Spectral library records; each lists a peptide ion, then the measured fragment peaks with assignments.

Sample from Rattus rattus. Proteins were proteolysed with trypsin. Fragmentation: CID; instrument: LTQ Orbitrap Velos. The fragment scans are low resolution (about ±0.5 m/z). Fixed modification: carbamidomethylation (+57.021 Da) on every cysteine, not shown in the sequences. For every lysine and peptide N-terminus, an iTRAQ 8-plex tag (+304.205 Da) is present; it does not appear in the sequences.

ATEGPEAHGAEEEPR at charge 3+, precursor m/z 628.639
807.08(1.00) "b13++"
787.41(0.89) "y7+"
272.20(0.57) "y2+"
960.54(0.45) "b7+"
788.45(0.32) "y7+ 13C"
889.52(0.29) "b6+"
577.94(0.28) "b9++"
924.45(0.23) "y8+"
742.54(0.23) "b12++"
677.97(0.22) "b11++"
376.30(0.20) "b1+"
663.37(0.19) "b4+"
596.46(0.18)
790.63(0.18)
730.40(0.18) "y6+"
549.36(0.18) "b8++"
530.17(0.16) "y4+"
807.97(0.15)
535.43(0.15)
640.01(0.14) "y12++"
961.52(0.13) "b7+ 13C"
659.31(0.13) "y5+"
462.66(0.13) "y8++"
498.39(0.12) "y9++"
588.37(0.11) "b3-H2O+"
480.82(0.11) "b7++"
798.00(0.10) "b13-H2O++"
592.46(0.10)
463.32(0.09)
925.49(0.09) "y8+ 13C"
755.08(0.09) "y14++"
477.31(0.08) "b2+"
653.29(0.08)
459.32(0.08) "b2-H2O+"
890.54(0.07) "b6+ 13C"
792.81(0.07)
401.35(0.07) "y3+"
731.41(0.07) "y6+ 13C"
562.36(0.06)
273.20(0.06)
Confidence: 0.99

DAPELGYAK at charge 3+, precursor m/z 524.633
451.44(1.00) "y1+"
887.57(0.58) "b6+"
561.49(0.49) "b8++"
444.47(0.42) "b6++"
717.47(0.30) "b4+"
742.55(0.23) "y4+"
685.53(0.20) "y3+"
888.54(0.20) "b6+ 13C"
415.96(0.19) "b5++"
343.46(0.14) "y3++"
491.36(0.14) "b2+"
830.59(0.14) "b5+"
452.43(0.13) "y1+ 13C"
634.62(0.11)
428.52(0.09) "y5++"
371.91(0.08) "y4++"
450.63(0.08)
677.50(0.08)
718.45(0.07) "b4+ 13C"
775.54(0.07)
676.67(0.07)
743.53(0.06) "y4+ 13C"
272.29(0.06)
420.36(0.06) "b1+"
201.23(0.06)
219.25(0.06)
533.35(0.06)
678.10(0.05)
869.57(0.05) "b6-H2O+"
686.52(0.05) "y3+ 13C"
221.20(0.04)
1050.61(0.04) "b7+"
886.74(0.04)
541.48(0.04) "y7++"
560.42(0.04) "a3+"
359.41(0.04) "b4++"
776.53(0.04)
406.72(0.03)
565.40(0.03)
831.57(0.03) "b5+ 13C"
Confidence: 0.99